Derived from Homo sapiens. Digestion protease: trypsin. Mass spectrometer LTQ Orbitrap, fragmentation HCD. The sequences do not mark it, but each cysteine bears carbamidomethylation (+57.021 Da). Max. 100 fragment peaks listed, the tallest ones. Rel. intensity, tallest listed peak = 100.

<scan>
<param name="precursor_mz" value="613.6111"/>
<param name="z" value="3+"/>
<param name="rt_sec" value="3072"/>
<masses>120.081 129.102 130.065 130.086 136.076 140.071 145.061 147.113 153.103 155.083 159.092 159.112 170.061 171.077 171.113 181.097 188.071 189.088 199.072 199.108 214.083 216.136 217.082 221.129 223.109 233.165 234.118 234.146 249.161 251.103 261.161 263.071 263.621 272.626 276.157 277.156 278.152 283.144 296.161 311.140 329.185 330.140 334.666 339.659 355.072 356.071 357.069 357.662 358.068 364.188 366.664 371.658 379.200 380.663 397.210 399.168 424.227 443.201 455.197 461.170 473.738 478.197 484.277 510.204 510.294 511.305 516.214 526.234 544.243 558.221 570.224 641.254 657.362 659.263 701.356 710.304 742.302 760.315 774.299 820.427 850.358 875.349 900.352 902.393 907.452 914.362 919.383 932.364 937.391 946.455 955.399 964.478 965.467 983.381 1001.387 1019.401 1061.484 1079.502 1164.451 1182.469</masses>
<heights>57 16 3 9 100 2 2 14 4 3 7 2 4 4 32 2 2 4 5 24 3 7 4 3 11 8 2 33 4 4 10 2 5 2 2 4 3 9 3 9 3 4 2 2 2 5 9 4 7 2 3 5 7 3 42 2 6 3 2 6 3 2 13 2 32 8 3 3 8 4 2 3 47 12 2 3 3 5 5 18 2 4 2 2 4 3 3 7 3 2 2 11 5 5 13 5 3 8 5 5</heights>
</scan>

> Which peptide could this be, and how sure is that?
TPPTM[+15.9949]DTDGSYFLYSK
Conf.: fairly confident, 95%

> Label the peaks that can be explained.
147.113 y1
234.146 y2
510.294 y4
657.362 y5
329.185 y5^2
820.427 y6
907.452 y7
964.478 y8
1079.502 y9
199.108 b2
296.161 b3
397.210 b4
544.243 b5
760.315 b7
875.349 b8
932.364 b9
1019.401 b10
1182.469 b11
129.102 y1-H2O
130.086 y1-NH3
216.136 y2-H2O
473.738 y8-H2O^2
1061.484 y9-H2O
181.097 b2-H2O
278.152 b3-H2O
379.200 b4-H2O
526.234 b5-H2O
641.254 b6-H2O
742.302 b7-H2O
914.362 b9-H2O
955.399 b10-CH4SO
1001.387 b10-H2O
1164.451 b11-H2O
171.113 a2
145.061 int GS
189.088 int DT-CO
199.072 int DT-H2O
217.082 int DT
223.109 int SY-CO
233.165 int FL-CO
249.161 int LY-CO
251.103 int SY
261.161 int FL
263.071 int M[+15.9949]D
277.156 int LY
283.144 int YF-CO
311.140 int YF
364.188 int LYS
424.227 int YFL
455.197 int GSYF
461.170 int PTM[+15.9949]D
558.221 int PPTM[+15.9949]D
120.081 imm. F
136.076 imm. Y

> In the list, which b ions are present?
b2, b3, b4, b5, b7, b8, b9, b10 and b11.